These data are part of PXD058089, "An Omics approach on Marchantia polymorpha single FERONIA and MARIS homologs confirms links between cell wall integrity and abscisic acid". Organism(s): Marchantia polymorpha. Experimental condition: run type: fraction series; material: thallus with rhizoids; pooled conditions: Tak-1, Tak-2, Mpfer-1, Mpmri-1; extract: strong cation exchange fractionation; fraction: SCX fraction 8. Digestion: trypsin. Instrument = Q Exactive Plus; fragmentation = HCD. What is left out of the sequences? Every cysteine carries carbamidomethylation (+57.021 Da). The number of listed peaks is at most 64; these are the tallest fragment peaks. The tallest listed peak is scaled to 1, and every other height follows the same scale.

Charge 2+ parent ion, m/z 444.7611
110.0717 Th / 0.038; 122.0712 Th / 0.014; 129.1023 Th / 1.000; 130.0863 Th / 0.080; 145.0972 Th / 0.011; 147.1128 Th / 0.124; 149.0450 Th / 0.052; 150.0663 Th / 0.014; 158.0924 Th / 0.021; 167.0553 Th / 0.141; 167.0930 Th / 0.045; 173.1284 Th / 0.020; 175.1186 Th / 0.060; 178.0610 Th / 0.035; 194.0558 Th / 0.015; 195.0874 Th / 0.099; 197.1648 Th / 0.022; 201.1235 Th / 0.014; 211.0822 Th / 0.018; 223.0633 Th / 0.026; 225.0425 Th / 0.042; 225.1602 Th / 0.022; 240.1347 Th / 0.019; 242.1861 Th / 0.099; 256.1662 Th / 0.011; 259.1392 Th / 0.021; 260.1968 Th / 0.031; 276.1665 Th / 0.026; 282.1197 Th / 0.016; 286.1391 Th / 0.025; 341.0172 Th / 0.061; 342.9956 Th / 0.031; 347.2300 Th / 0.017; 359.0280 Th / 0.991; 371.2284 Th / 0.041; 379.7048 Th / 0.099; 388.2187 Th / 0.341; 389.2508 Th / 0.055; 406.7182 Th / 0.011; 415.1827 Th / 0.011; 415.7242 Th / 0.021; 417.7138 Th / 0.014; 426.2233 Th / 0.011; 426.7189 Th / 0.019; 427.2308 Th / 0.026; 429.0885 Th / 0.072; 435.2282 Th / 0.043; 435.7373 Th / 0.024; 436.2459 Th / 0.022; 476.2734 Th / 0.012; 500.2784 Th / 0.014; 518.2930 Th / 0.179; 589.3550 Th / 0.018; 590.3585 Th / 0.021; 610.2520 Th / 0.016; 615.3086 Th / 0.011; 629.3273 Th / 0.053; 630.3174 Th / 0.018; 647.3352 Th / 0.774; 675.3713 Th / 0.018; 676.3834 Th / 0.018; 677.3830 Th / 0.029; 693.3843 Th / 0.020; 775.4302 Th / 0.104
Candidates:
#1 LKEEITR (medium, 65%)
#2 IKEELTR (very low, 30%)
Measured neutral mass: 887.508 Da
Annotated peaks for the first candidate:
158.0924 → y1-NH3
175.1186 → y1
225.1602 → b2-NH3
242.1861 → b2
259.1392 → y2-NH3
276.1665 → y2
371.2284 → b3
379.7048 → y6-NH3++
388.2187 → y6++
389.2508 → y3
436.2459 → precursor-NH3++
500.2784 → y4-H2O
518.2930 → y4
629.3273 → y5-H2O
647.3352 → y5
775.4302 → y6